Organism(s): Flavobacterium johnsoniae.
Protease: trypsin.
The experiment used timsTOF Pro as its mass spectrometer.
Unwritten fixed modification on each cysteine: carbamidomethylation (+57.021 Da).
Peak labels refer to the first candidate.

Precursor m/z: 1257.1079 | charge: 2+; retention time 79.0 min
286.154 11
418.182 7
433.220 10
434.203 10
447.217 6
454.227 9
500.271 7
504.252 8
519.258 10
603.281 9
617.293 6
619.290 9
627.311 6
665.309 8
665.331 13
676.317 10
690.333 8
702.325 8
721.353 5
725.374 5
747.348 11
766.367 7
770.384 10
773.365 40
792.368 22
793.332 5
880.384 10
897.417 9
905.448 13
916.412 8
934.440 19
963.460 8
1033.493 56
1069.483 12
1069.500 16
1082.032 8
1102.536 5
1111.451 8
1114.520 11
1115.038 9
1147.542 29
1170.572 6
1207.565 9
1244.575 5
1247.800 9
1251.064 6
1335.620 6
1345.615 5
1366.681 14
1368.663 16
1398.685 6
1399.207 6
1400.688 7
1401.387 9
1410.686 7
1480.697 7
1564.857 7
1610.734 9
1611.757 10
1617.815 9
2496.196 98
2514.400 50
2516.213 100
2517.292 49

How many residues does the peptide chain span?
It contains 23 residues.

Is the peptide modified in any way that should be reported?
No modification to report.

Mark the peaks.
1033.493: b9
773.365: b7-H2O
1147.542: b10
1069.500: y10
1366.681: y13
665.331: y6
1114.520: y21 2+
286.154: b2
880.384: y8-NH3
434.203: int(TFAN)
433.220: b3
897.417: y8
454.227: int(LENP)
619.290: b5
1207.565: y22 2+
504.252: b4
702.325: b6-H2O
1480.697: y14
766.367: y7
447.217: y4
1345.615: b12
1244.575: b11

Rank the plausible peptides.
VWFADTALENPTVTAMTFANGEK
How sure: almost certain

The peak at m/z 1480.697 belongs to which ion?
The ion observed at m/z 1480.697 is y14. It represents the last 14 residues (NPTVTAMTFANGEK), charge 1+.